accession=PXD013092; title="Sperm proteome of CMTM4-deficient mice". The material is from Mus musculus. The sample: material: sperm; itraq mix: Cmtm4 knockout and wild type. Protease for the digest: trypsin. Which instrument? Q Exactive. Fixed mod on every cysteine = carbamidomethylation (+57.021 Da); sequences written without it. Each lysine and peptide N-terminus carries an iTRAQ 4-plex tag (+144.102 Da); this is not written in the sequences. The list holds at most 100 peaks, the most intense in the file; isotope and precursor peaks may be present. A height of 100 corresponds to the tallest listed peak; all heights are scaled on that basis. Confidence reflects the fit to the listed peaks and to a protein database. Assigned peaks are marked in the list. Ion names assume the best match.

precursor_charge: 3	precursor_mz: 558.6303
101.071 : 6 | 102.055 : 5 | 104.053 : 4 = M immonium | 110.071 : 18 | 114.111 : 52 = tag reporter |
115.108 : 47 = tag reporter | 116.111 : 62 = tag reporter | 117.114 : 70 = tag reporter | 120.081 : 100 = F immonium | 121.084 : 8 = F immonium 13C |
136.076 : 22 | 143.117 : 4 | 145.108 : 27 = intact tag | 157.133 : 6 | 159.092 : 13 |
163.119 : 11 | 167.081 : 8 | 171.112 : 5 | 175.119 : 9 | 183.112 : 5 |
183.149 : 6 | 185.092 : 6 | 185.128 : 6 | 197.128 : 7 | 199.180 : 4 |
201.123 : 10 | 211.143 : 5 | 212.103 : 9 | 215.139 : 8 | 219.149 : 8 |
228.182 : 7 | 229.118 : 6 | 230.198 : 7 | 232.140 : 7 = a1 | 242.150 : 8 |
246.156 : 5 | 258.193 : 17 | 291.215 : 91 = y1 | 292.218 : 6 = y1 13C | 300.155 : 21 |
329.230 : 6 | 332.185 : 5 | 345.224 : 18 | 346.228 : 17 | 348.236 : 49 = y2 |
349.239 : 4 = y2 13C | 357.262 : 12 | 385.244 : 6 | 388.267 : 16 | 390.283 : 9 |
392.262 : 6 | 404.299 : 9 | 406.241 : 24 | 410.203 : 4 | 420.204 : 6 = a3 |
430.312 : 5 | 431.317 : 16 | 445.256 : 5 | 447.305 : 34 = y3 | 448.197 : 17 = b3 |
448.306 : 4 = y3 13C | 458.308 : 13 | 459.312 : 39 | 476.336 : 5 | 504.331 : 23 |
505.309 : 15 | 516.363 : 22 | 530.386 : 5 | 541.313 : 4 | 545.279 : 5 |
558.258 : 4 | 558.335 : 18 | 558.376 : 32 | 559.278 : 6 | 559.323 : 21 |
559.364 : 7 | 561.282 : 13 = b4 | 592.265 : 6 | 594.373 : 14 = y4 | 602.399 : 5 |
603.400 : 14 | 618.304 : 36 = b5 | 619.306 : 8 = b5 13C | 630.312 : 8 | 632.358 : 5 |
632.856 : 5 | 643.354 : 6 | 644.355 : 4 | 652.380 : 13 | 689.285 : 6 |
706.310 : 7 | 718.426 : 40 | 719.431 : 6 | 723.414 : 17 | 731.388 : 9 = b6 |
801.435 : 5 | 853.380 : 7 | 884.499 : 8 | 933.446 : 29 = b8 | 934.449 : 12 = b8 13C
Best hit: N[Deamidated]GMIGLSDFFVGK (firm, 99%)
Calculated monoisotopic mass: 1672.8738 Da | Intensity explained: 47% | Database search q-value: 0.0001 | From protein: Ropporin-1-like protein (Ropn1l, Q9EQ00) | Organism: Mus musculus